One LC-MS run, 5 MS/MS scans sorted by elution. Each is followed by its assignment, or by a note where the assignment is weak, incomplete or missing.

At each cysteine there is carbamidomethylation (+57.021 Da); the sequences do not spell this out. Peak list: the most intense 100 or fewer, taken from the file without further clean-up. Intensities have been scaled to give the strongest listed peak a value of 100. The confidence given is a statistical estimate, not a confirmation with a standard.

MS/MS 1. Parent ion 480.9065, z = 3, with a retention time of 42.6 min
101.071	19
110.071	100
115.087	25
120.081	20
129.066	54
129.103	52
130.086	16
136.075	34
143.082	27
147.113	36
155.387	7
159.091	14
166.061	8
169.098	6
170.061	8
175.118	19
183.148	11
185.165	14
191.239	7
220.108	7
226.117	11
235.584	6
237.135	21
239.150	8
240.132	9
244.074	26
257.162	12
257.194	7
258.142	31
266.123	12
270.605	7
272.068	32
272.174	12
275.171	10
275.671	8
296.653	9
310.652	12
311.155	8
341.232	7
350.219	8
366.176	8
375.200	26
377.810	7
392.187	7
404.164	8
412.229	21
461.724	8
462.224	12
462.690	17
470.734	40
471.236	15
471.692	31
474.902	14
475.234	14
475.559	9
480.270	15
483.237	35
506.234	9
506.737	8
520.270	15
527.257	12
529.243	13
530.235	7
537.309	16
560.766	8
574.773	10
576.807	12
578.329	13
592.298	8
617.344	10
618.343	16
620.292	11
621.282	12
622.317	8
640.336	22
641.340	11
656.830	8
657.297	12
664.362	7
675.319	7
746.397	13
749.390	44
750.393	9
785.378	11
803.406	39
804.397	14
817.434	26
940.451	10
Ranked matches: {"QCLVHYLDHQK": "99%"}
Peak assignments: 101.071 is a1; 110.071 is Imm-H; 129.103 is y1-H2O; 130.086 is y1-NH3; 136.075 is Imm-Y; 147.113 is y1; 237.135 is int. VH; 257.162 is y2-H2O; 258.142 is y2-NH3; 266.123 is int. HQ; 272.068 is b2-NH3; 275.171 is y2; 310.652 is b5-H2O²⁺; 311.155 is b5-H2O²⁺ isotope; 350.219 is int. LVH; 366.176 is int. LDH; 392.187 is b6-H2O²⁺; 412.229 is y3; 461.724 is y7-H2O²⁺; 462.224 is y7-NH3²⁺; 470.734 is y7²⁺; 471.236 is y7²⁺ isotope; 474.902 is parent-H2O³⁺; 475.234 is parent-H2O³⁺ isotope; 483.237 is b4-H2O; 506.234 is b8-H2O²⁺; 506.737 is b8-H2O²⁺ isotope; 520.270 is y8²⁺; 527.257 is y4; 529.243 is int. HYLD; 574.773 is b9-H2O²⁺; 576.807 is y9²⁺; 620.292 is b5-H2O; 621.282 is b5-NH3; 640.336 is y5; 641.340 is y5 isotope; 656.830 is y10²⁺; 803.406 is y6; 940.451 is y7

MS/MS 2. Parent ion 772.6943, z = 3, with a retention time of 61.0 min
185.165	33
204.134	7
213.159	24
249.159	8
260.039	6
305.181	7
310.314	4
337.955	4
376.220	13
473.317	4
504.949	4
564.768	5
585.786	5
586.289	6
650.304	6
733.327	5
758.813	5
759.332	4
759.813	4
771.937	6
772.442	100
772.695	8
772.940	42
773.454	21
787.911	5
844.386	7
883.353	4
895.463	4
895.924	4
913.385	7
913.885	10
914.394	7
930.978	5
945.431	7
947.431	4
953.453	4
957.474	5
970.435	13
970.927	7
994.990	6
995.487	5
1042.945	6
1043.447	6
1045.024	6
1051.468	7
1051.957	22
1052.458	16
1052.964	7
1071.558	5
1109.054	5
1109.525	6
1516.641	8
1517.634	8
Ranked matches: not identified

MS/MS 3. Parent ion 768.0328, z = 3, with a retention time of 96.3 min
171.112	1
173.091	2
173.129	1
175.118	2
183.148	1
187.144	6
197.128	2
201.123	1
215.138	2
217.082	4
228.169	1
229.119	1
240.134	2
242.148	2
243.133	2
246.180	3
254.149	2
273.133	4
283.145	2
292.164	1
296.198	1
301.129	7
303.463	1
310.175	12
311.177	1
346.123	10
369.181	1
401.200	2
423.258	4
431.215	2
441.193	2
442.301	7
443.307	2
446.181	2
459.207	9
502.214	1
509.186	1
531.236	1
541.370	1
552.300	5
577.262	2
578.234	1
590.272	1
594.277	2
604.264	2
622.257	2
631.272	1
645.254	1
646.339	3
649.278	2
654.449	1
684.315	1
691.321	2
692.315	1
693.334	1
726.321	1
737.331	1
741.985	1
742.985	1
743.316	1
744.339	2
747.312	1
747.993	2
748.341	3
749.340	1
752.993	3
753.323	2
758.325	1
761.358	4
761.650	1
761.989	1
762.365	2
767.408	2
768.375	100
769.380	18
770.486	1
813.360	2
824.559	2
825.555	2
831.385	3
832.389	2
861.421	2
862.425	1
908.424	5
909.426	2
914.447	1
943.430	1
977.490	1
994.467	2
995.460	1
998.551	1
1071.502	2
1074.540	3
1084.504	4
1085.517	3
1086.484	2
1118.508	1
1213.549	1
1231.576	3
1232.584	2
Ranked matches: {"ATVEPIKDDDFYFDEKEQI": "90%"}
Peak assignments: 173.091 is b2; 242.148 is y2-H2O; 243.133 is y2-NH3; 254.149 is b3-H2O; 401.200 is b4; 646.339 is y5; 744.339 is y6-NH3; 761.358 is y6; 762.365 is y6 isotope; 908.424 is y7; 909.426 is y7 isotope; 1071.502 is y8; 1084.504 is b10; 1213.549 is b11-H2O; 1231.576 is b11; 1232.584 is b11 isotope
Probably co-isolated: HYYNIGIAADTEKGLLVPVVK/3 at m/z 767.43, with 246.180 is y2; 301.129 is b2; 442.301 is y4; 541.370 is y5; 578.234 is b4; 654.449 is y6; 748.341 is b6; 824.559 is y8; 861.421 is b7

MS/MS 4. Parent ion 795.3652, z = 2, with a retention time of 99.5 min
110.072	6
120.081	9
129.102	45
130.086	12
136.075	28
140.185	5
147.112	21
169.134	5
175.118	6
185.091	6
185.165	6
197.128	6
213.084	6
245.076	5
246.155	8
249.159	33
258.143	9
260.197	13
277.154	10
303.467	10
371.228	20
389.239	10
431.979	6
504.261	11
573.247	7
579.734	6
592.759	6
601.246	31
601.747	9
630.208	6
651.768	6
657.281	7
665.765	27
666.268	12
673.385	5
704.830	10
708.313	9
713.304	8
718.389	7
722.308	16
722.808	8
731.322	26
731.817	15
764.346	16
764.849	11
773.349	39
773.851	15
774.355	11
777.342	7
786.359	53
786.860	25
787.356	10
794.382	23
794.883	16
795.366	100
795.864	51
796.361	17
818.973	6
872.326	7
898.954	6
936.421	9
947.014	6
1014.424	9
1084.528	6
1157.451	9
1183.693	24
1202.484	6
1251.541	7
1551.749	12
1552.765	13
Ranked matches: unassigned

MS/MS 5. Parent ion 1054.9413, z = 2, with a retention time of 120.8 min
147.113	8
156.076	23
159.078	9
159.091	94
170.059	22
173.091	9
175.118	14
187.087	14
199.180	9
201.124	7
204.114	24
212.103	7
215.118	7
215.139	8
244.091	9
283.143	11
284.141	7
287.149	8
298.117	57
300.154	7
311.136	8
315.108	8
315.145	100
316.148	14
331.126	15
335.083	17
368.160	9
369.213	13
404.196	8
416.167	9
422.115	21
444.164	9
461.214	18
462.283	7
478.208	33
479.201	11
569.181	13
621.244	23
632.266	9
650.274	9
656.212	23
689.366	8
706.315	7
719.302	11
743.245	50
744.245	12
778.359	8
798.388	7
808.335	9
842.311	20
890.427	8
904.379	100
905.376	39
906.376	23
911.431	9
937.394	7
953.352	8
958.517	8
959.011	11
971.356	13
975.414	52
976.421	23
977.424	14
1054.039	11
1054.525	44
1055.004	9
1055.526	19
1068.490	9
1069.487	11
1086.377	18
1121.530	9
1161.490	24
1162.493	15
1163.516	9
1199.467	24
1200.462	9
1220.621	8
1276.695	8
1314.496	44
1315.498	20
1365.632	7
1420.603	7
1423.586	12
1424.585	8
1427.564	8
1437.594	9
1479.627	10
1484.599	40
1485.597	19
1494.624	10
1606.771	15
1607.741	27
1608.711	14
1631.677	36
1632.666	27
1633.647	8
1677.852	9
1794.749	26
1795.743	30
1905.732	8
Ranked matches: no confident match

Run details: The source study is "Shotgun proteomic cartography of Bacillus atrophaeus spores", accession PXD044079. Species sampled: Bacillus atrophaeus ATCC 9372. Shotgun proteomics was used to catalogue the proteome of Bacillus atrophaeus spores, a biological indicator used to test decontamination procedures. Four spore protein samples were analysed. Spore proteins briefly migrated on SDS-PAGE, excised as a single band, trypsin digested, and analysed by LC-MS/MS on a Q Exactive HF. Conditions of this sample: strain: ATCC 9372; material: spores; extract: SDS-PAGE single band, trypsin digest. Cleavage enzyme: trypsin. Instrument: Q Exactive HF.